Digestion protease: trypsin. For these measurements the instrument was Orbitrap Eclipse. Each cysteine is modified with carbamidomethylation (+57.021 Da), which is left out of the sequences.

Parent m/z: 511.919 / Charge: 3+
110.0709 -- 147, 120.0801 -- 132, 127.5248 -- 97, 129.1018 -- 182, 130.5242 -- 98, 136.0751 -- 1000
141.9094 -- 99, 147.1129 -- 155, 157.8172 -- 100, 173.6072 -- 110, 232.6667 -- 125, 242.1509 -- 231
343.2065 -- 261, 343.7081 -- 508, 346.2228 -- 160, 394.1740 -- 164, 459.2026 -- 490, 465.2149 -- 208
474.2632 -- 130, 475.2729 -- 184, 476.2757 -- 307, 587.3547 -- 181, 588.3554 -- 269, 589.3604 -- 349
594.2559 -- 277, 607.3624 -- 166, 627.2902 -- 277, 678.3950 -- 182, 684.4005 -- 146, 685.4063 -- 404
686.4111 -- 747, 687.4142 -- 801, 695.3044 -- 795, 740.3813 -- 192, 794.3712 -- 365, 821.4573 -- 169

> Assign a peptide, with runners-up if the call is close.
IQGCPALVTEACSK - 99%

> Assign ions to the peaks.
y1-H2O	129.1018
y1	147.1129
b2	242.1509
y3	394.1740
b4	459.2026
y4	465.2149
y5	594.2559
b6	627.2902
y6	695.3044
b7	740.3813
y7	794.3712

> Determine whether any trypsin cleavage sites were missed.
Zero missed sites.

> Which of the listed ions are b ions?
b2, b4, b6 and b7.

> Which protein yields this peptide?
Anonymous antigen-1, putative (TGME49_312630, S8ERI9), residues 1790 to 1803.